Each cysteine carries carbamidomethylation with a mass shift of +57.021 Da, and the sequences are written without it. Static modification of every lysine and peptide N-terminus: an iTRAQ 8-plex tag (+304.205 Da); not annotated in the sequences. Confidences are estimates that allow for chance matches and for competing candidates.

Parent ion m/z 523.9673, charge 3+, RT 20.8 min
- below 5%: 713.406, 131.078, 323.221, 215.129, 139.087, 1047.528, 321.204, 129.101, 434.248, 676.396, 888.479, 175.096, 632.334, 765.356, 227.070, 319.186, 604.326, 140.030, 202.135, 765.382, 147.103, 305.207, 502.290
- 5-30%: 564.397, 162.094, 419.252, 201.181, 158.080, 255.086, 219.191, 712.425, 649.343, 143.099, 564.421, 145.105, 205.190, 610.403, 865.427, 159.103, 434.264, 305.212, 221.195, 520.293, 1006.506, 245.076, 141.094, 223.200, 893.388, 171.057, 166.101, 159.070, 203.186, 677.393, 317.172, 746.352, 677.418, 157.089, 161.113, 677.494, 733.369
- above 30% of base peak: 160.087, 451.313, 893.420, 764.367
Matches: {"NTEDEILK": "99%"}
Modified residues: only the fixed ones; Matched intensity: 32%; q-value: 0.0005
Explained peaks: [(451.31, "y1"), (893.42, "b5"), (764.37, "b4"), (564.40, "y2"), (419.25, "b1"), (649.34, "b3"), (305.21, "cleaved tag"), (520.29, "b2"), (1006.51, "b6"), (746.35, "b4-H2O"), (677.49, "y3"), (502.29, "b2-H2O")]

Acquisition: Derived from Mus musculus. Recorded for this sample: material: cultured fibroblast cells; time: 24 h treatment; medium: DMEM with 10% fetal bovine serum; mixed in run: normal NIH-3T3 and Ras-transformed NIH-3T3 cells treated with vehicle (DMSO), geldanamycin, PU-H71 or pochoxime A. The peptides result from digestion with trypsin. The experiment used TripleTOF 5600 as its mass spectrometer.